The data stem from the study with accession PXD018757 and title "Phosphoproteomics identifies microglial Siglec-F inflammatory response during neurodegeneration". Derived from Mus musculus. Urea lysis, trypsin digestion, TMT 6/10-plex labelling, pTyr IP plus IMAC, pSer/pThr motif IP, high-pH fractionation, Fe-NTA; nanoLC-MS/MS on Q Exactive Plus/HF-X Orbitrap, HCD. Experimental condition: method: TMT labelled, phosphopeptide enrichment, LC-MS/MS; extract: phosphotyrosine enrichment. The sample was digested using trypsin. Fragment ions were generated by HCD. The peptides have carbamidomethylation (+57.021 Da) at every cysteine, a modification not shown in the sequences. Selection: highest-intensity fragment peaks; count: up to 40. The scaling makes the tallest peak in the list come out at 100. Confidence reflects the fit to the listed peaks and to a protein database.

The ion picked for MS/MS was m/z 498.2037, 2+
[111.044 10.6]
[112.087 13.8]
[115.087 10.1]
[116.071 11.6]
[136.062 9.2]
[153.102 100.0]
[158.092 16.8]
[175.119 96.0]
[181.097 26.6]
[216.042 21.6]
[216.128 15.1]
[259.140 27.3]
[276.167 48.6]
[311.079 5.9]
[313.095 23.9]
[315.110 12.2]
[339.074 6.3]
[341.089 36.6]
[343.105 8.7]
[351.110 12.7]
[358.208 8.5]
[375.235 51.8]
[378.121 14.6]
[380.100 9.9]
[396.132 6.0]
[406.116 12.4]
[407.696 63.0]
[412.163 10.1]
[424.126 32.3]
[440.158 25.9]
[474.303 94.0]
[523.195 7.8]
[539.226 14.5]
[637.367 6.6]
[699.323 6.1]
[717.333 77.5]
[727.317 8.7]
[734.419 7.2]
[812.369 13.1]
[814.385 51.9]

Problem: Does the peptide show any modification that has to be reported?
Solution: Yes. Modification(s): phosphorylation on T1 and phosphorylation on Y3.

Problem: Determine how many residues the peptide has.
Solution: It has 7 residues.

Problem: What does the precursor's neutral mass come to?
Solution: 994.393 Da, which is the difference m/z − 1.00728 multiplied by 2.

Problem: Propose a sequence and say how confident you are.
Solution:
1. T(+79.97)PY(+79.97)VVTR, 0.99

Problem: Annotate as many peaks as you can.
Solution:
- y1, 175.12
- y2, 276.17
- y3, 375.24
- y4, 474.30
- y5, 717.33
- y6, 814.39
- y6 2+, 407.70
- y1-NH3, 158.09
- y2-NH3, 259.14
- y3-NH3, 358.21
- y5-H2O, 699.32
- b2-H3PO4, 181.10
- b3-H3PO4, 424.13
- b4-H3PO4, 523.20
- internal PY(+79.97)-CO, 313.10
- internal Y(+79.97)V-CO, 315.11
- internal PY(+79.97), 341.09
- internal Y(+79.97)V, 343.11
- internal PY(+79.97)V, 440.16
- internal PY(+79.97)VV, 539.23
- immonium R-NH3, 112.09
- immonium Y(ph), 216.04

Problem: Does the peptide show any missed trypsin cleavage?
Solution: The peptide contains none.

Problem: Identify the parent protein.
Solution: Mitogen-activated protein kinase 8 (Mapk8, Q91Y86), residues 183 to 189 (shared; other genes: 2).

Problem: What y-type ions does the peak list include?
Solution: y1, y2, y3, y4, y5 and y6.